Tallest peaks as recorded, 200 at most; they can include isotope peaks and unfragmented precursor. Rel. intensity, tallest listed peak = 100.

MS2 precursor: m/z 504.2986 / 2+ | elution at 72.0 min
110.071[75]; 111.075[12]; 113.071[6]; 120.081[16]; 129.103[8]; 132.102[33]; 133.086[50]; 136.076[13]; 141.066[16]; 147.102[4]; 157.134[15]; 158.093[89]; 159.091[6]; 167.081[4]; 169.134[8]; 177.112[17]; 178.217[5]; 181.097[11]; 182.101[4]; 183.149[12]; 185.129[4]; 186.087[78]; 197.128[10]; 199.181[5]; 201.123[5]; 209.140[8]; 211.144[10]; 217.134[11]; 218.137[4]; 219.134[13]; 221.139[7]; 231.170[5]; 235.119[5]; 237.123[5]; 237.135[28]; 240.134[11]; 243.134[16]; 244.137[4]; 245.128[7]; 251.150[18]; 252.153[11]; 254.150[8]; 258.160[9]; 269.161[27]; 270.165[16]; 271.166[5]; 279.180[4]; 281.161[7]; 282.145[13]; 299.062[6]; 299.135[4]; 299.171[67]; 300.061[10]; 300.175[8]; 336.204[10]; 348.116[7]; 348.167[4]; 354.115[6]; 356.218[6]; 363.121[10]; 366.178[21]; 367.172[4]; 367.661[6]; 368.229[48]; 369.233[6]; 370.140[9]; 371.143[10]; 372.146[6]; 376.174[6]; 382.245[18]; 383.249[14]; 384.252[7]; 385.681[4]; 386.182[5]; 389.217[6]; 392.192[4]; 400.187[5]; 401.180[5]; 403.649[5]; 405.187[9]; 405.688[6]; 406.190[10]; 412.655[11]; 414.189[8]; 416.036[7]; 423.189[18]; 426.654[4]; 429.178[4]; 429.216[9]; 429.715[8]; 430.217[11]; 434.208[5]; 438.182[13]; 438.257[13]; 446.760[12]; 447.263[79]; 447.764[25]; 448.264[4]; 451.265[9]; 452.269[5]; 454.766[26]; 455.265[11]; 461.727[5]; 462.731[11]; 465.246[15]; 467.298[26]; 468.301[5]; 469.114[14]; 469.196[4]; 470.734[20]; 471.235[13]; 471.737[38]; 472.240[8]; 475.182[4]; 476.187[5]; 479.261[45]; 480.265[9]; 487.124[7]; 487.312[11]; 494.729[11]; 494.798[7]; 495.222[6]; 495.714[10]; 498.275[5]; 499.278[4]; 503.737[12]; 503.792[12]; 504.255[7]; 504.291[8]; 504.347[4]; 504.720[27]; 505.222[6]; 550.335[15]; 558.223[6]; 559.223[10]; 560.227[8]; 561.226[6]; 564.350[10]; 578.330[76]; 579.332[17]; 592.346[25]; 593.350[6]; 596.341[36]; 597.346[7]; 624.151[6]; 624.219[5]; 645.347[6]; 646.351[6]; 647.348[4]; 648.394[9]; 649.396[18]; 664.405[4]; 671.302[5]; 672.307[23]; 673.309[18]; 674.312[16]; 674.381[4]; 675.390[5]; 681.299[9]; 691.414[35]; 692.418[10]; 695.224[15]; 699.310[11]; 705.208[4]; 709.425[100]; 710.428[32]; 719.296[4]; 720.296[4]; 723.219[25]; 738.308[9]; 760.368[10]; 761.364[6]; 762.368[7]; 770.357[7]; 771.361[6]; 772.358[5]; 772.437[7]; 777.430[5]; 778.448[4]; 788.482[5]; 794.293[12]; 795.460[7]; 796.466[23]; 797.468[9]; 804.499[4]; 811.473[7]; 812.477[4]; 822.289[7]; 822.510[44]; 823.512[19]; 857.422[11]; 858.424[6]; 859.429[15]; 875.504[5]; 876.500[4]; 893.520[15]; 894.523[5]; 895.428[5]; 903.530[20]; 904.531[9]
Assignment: NAILEVHVL
Match confidence: secure
Lower-ranked matches: none
Formula: C46H78N12O13
Precursor error: +1.5 ppm
Explained intensity: 37%
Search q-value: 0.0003
Protein match: Endoglin (ENG, P17813)
Residues: 59-67
Neutral mass: 1006.583 Da
Order taken from the database: N1-A2
Annotated peaks:
110.071,immonium H
111.075,immonium H isotope
132.102,y(1)
158.093,a(2)
186.087,b(2)
231.170,y(2)
281.161,b(3)-H2O
282.145,b(3)-NH3
299.171,b(3)
300.175,b(3) isotope
336.204,int. VHV
348.167,int. EVH-H2O
356.218,int. ILE
366.178,int. EVH
368.229,y(3)
369.233,y(3) isotope
389.217,b(7)++
465.246,int. EVHV
467.298,y(4)
468.301,y(4) isotope
479.261,int. LEVH
480.265,int. LEVH isotope
578.330,y(5)-H2O
579.332,y(5)-H2O isotope
596.341,y(5)
597.346,y(5) isotope
691.414,y(6)-H2O
692.418,y(6)-H2O isotope
709.425,y(6)
710.428,y(6) isotope
777.430,b(7)
804.499,y(7)-H2O
822.510,y(7)
823.512,y(7) isotope

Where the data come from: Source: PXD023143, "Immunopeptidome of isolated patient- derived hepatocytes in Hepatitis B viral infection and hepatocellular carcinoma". Sample origin: Homo sapiens. The sample: extract: HLA-I bound peptides (immunoprecipitation). Note that the peptides were measured with no protease digestion. Spectra from Orbitrap Fusion Lumos, fragmentation method HCD.